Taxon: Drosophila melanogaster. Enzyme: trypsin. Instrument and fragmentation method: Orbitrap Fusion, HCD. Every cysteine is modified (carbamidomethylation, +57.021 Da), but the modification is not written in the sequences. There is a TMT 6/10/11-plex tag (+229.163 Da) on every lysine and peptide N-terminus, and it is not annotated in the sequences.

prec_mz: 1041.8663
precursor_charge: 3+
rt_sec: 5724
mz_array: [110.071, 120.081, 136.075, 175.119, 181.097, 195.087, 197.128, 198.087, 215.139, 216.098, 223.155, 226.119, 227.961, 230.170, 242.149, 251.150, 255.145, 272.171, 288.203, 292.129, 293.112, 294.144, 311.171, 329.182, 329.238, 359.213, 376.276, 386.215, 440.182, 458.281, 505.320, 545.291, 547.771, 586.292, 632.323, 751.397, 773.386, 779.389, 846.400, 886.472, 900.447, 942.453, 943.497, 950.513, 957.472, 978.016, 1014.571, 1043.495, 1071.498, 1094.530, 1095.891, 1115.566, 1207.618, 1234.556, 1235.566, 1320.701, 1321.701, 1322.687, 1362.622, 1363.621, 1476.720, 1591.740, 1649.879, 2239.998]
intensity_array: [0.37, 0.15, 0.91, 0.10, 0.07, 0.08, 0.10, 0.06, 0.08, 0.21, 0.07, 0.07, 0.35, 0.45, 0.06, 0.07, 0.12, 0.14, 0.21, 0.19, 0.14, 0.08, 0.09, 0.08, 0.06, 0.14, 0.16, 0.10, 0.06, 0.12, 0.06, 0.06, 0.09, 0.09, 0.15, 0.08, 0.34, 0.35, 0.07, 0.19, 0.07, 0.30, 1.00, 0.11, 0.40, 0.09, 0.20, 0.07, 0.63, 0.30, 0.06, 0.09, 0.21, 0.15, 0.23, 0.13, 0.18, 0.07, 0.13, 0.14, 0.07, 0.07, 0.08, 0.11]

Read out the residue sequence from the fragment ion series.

The precursor ion at m/z 1041.8663 carries charge 3+, so its neutral mass is 3122.577 Da.

y ladder, starting at 19.018 for water plus a proton, read from the C-terminus:
y1 175.119: +156.101 = R
y2 272.171: +97.052 = P
y3 386.215: +114.044 = N
y5 586.292: +200.077 = a gap that may be A + E (this step gives no order)
y 900.447: +314.155 = a gap that may be Q + W (this step gives no order)
y 957.472: +57.025 = G
y 1094.530: +137.058 = H
y 1207.618: +113.088 = L/I
y 1320.701: +113.083 = L/I
Delta mass, final y ion to intact peptide (MH+): 1802.88 = an unresolved gap

In the b series, reading runs from the N-terminus and begins at a proton (1.007):
b1 359.213: +358.206 = E with the terminal +229.16
b2 545.291: +186.078 = W
b3 632.323: +87.032 = S
b4 779.389: +147.066 = F
b5 942.453: +163.064 = Y
b6 1071.498: +129.045 = E
b7 1234.556: +163.058 = Y
b8 1362.622: +128.066 = Q

Given the precursor mass, the b ion at 1362.622 and the y ion at 1320.701 break bonds that are 441.27 apart: an unresolved gap

Putting the steps together: EWSFYEYQ<441.27>LLHG<314.155><200.077>NPR. This is not a full sequence. Read L as L or I.

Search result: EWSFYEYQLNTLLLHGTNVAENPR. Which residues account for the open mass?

The gap of 441.27 is LNTL, calculated 441.259.
The gap of 314.155 is TNV, calculated 314.159.
The gap of 200.077 is AE, calculated 200.080.
Peptide mass: 3122.566 Da (calculated).

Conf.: 0.99
Identified fragments:
110.071	imm H
120.081	imm F
136.075	imm Y
175.119	y1
195.087	HG internal
197.128	TL-H2O internal
198.087	NT-H2O internal
215.139	TL internal
216.098	NT internal
223.155	LH-CO internal
230.170	tag ion
242.149	QL internal
251.150	LH internal
255.145	y2-NH3
272.171	y2
292.129	YQ internal
293.112	YE internal
311.171	LNT-H2O internal
329.182	LNT internal
359.213	b1
386.215	y3
440.182	FYE internal
545.291	b2
547.771	y10++
586.292	y5
632.323	b3
751.397	a4
779.389	b4
900.447	y8
942.453	b5
957.472	y9
1043.495	a6
1071.498	b6
1094.530	y10
1207.618	y11
1234.556	b7
1320.701	y12
1321.701	y12 M+1
1362.622	b8
1363.621	b8 M+1